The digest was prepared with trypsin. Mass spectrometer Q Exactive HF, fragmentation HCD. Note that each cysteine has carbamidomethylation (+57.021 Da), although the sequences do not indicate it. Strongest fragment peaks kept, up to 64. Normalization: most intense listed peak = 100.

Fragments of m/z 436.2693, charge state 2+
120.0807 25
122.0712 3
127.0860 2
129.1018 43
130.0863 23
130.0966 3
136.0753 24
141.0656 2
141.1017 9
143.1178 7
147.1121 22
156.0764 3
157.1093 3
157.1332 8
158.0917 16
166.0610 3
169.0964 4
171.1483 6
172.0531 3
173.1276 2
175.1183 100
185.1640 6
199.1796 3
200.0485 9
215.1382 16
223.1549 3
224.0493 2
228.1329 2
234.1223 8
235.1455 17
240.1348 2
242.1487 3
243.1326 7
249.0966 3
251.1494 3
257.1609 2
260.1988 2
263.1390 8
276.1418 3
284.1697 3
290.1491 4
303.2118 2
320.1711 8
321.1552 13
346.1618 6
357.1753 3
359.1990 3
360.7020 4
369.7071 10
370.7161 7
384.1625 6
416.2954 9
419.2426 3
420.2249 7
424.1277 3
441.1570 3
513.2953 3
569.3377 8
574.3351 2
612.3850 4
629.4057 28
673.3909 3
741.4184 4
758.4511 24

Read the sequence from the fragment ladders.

A precursor at m/z 436.2693 with charge 2+ means a neutral mass of 870.524 Da.

y series, C-terminal residue first, counted from water plus a proton (19.018):
y1 175.1183: +156.1005 = R
y2 303.2118: +128.0935 = K
y3 416.2954: +113.0836 = L/I
y5 629.4057: +213.1103 = a mass that would fit G + R, or N + V
y6 758.4511: +129.0454 = E
Spacing between the final y ion and MH+: 113.08 = L/I

b ladder from the N-terminus, baseline proton = 1.007:
b2 243.1326: +242.1253 = a mass that would fit E + L/I, or K + N
b3 357.1753: +114.0427 = N

From b 357.1753, y 416.2954 and the neutral mass: 99.07 = V

The spectrum is assigned to IENVLKR, calculated mass 870.529 Da. These steps cannot tell L from I.

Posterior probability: 99%
Marked peaks: y(1)-H2O 157.1093; y(1)-NH3 158.0917; y(1) 175.1183; a(2) 215.1382; b(2) 243.1326; y(2) 303.2118; b(3) 357.1753; y(3) 416.2954; y(5)-NH3 612.3850; y(5) 629.4057; y(6)-NH3 741.4184; y(6) 758.4511